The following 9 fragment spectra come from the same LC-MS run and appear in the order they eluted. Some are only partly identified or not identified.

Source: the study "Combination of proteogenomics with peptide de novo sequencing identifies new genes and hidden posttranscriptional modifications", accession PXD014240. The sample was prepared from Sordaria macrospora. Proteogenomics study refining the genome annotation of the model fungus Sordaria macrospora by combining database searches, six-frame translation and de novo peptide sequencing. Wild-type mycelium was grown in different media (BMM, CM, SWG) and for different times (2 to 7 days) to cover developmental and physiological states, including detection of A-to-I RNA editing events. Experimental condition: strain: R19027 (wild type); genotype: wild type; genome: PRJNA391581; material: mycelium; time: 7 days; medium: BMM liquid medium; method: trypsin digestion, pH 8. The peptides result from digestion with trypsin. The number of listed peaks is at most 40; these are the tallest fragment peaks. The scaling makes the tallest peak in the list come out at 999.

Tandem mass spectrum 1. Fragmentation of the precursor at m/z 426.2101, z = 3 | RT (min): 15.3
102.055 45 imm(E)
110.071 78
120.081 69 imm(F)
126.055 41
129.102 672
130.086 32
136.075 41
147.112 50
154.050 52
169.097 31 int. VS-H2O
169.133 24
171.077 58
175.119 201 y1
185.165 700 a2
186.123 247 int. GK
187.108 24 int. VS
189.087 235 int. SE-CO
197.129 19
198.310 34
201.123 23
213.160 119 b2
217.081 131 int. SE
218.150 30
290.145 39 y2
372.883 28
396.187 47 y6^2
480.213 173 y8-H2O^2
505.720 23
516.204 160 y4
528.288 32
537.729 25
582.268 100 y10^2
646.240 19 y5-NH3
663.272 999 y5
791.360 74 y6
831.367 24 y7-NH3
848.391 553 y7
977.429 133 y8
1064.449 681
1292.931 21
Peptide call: LVSEGKFN[Ammonia-loss]EDR (0.75)

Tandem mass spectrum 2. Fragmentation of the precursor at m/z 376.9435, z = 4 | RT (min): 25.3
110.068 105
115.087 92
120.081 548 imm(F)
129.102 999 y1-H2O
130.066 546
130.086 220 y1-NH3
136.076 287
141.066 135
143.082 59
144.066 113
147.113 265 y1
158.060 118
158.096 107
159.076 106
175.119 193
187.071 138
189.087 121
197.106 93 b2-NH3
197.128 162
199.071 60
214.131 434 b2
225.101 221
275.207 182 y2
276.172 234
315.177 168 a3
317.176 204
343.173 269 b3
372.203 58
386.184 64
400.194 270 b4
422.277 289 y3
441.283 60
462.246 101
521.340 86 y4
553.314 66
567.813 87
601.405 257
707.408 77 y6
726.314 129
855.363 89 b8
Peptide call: RGEGET[Dehydrated]WGEVFKK (0.55) / RGEGE[Dehydrated]TWGEVFKK (0.35)
Source protein: DUF952 domain protein (SMACR_06556, A0A8S9A011)

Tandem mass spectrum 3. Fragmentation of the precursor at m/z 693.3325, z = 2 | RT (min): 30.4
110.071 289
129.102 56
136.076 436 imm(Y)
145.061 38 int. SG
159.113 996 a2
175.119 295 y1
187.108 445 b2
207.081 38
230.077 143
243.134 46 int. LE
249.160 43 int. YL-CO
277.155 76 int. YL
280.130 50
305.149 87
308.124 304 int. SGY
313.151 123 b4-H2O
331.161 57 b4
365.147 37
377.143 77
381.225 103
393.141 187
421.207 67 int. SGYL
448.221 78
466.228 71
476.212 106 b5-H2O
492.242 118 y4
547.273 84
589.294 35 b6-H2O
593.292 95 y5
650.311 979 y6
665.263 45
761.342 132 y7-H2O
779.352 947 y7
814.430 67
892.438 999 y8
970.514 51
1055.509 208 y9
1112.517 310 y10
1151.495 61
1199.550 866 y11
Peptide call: SVSGYLEGTTTDR (0.99)
Mods: none
Source protein: Nucleoporin NUP37 (SMACR_12120, A0A8S8ZJ34)

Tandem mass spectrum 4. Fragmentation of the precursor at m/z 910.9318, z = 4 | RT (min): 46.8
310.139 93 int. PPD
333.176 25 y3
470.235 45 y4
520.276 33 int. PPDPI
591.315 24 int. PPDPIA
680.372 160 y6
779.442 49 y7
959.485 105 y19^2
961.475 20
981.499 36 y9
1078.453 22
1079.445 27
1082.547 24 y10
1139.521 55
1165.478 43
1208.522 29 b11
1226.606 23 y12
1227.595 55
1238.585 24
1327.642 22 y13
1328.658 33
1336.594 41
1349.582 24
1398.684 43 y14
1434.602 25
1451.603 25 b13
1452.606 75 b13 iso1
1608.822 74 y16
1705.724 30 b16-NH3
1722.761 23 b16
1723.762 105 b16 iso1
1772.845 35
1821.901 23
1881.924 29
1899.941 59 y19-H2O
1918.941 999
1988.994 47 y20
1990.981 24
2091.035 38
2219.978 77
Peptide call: ASQSGEEYREAQDVTAPPDPIATGSTSDVPIHGEK with an M+1 precursor (0.90)
Mods: none
Source protein: Meiotically up-regulated gene 190 protein (SMACR_06218, A0A8S8ZMV7)

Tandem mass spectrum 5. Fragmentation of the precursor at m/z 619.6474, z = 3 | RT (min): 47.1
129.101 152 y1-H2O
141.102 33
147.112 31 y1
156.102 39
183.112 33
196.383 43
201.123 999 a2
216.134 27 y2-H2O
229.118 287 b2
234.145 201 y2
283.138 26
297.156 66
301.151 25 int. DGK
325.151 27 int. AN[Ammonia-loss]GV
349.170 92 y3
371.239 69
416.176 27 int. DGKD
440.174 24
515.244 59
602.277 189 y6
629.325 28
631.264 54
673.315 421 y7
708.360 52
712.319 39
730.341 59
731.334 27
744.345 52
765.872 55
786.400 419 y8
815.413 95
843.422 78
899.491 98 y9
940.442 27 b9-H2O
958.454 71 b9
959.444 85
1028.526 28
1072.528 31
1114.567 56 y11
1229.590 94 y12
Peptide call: DIVDGKDSQILAN[Ammonia-loss]GVDSK (0.70)

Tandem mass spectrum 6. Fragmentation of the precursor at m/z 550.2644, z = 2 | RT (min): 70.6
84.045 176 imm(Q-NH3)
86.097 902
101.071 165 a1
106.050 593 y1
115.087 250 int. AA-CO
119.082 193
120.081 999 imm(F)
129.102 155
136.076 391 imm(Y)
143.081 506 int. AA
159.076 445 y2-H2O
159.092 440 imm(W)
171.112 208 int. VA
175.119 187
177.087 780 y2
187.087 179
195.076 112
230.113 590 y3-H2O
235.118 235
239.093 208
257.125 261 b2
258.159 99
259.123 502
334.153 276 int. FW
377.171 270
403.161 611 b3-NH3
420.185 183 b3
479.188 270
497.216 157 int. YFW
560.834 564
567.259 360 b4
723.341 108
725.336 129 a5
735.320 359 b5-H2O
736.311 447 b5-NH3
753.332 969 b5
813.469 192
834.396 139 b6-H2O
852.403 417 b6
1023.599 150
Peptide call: QQYFWVAAS (0.99)
Mods: none
Source protein: Alpha-1,4 glucan phosphorylase (SMACR_09126, A0A8S8ZGG3)

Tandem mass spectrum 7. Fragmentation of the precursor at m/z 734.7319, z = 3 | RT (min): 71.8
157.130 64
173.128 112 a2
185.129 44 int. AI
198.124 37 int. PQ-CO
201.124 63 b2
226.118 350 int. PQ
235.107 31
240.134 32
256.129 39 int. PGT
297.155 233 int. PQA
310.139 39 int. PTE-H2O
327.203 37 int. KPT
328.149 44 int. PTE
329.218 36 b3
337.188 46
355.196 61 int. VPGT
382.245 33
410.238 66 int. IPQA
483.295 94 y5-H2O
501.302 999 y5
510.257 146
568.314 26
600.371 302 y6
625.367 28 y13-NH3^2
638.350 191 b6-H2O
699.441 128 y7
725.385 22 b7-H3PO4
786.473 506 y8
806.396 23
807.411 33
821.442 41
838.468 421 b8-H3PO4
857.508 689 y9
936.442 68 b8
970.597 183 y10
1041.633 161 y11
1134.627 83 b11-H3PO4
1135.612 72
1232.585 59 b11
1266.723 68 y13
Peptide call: TVKPTES[Phospho]IPQAIASVVPGTVK (0.75) / TVKPT[Phospho]ESIPQAIASVVPGTVK (0.20)
Source protein: Uncharacterized protein (SMACR_06292, A0A8S8ZWH9)

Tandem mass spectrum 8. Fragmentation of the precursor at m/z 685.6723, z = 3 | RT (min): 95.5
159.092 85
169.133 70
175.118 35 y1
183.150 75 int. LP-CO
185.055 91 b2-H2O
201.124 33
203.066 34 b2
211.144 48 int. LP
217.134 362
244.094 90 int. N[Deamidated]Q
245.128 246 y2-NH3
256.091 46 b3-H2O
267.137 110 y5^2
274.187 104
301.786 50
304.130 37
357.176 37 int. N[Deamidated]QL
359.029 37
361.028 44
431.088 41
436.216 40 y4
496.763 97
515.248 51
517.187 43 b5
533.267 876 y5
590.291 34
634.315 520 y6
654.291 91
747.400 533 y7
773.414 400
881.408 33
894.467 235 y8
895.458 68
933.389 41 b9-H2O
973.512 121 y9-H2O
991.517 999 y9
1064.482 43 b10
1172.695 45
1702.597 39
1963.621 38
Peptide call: DSAN[Deamidated]QLASYLPFLTPSSSR (0.75) / DSANQ[Deamidated]LASYLPFLTPSSSR (0.20)
Source protein: Glycoside hydrolase family 125 protein (SMACR_07631, A0A8S8ZT88)

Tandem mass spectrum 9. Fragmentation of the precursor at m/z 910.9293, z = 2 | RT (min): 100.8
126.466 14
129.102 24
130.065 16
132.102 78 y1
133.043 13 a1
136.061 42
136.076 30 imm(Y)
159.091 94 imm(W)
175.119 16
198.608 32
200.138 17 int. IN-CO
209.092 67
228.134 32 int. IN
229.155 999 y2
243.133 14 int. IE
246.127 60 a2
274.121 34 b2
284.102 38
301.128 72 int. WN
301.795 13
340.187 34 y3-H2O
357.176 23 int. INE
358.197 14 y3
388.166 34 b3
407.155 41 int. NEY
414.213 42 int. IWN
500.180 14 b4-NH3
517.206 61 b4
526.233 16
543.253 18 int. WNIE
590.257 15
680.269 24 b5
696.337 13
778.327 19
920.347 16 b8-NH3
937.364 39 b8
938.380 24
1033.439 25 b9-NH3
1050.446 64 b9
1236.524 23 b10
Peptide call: C[Carbamidomethyl]INEYAEGIWNIEPL (0.99)
Mods: carbamidomethylation on C1
Source protein: Alpha-1,4 glucan phosphorylase (SMACR_09126, A0A8S8ZGG3)